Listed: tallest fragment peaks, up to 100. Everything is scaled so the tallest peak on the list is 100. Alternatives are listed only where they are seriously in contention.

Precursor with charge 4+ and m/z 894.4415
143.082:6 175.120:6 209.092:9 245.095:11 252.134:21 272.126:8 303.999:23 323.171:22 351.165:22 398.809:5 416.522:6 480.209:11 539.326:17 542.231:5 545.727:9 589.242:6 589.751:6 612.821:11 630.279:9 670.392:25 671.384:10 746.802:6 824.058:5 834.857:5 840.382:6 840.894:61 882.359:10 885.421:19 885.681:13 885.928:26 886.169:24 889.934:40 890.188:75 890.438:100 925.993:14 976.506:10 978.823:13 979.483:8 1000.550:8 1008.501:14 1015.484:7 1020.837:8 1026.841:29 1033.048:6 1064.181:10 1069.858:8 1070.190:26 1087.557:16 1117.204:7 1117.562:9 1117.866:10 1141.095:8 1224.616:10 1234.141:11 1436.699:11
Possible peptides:
1. QPAAEGSGSDAHSVESLTAQNLSLHSGTATPPLTSR, probability 90%
PTMs: none; Precursor mass error: +2.1 ppm; Backbone bonds with an ion: 14 of 35; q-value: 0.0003; Protein: CAP-Gly domain containing linker protein 2 (CLIP2, A0AAA9RZZ2); Measured neutral mass: 3573.737 Da; Residues the ladder does not order: Q1-P2, G6-S7, G8-H12, S13-V14, E15-S16, A19-L24, G27-T30, P31-S35
Fragment matches: {"AA internal": 143.082, "y1": 175.120, "b2-NH3": 209.092, "AAE internal": 272.126, "b4-NH3": 351.165, "b5-NH3": 480.209, "b12-H2O 2+": 545.727, "b13-H2O 2+": 589.242, "b13-NH3 2+": 589.751, "y12 2+": 612.821, "y6": 670.392, "b10-H2O": 882.359, "parent-H2O 4+": 889.934, "parent-NH3 4+": 890.188, "parent-NH3 4+ isotope": 890.438, "y18 2+": 925.993, "y19 2+": 976.506, "y29 3+": 978.823, "y10": 1000.550, "y31 3+": 1026.841, "y20 2+": 1033.048, "y32 3+": 1069.858, "y32 3+ isotope": 1070.190, "y11": 1087.557, "y34 3+": 1117.204, "y22 2+": 1141.095, "y12": 1224.616, "y24 2+": 1234.141}

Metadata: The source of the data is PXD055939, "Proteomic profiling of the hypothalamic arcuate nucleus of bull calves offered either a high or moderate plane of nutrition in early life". Material from Bos taurus was analysed. The sample: material: hypothalamic arcuate nucleus. Proteins were cut into peptides with trypsin. The measurements used Q Exactive HF as the mass spectrometer and HCD for fragmentation.